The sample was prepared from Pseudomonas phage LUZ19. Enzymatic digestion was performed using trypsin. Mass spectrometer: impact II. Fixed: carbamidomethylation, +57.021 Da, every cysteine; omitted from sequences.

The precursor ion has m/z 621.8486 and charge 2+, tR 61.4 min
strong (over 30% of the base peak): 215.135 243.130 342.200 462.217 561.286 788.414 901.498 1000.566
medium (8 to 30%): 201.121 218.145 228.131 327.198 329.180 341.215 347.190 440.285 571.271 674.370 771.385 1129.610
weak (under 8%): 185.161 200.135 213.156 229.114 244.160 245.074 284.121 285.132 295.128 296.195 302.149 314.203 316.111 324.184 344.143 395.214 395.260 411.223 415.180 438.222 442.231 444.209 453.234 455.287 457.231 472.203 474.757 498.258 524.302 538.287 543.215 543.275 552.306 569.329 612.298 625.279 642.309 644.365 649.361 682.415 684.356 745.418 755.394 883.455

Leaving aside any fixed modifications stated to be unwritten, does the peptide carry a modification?
No, nothing to report.

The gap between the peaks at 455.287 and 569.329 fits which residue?
The separation is 114.042, consistent with asparagine (N) at residue mass 114.043.

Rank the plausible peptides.
LEVLNLVDEAK (prob. 0.99)

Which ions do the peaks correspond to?
347.190,y3+
462.217,y4+
561.286,y5+
674.370,y6+
788.414,y7+
901.498,y8+
1000.566,y9+
1129.610,y10+
243.130,b2+
342.200,b3+
455.287,b4+
569.329,b5+
682.415,b6+
201.121,y2-NH3+
329.180,y3-H2O+
444.209,y4-H2O+
543.275,y5-H2O+
771.385,y7-NH3+
552.306,b5-NH3+
215.135,a2+
314.203,a3+
316.111,DEA internal
344.143,VDE internal
415.180,VDEA internal
440.285,VLNL internal
442.231,NLVD internal
457.231,LVDE internal

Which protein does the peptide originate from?
Head-tail connector protein (gp30, A9J7B4), residues 282 to 292.

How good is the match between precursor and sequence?
Calculated m/z 621.8506 implies an error of -3.3 ppm.

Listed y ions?
y3, y4, y5, y6, y7, y8, y9 and y10.

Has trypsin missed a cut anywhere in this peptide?
No.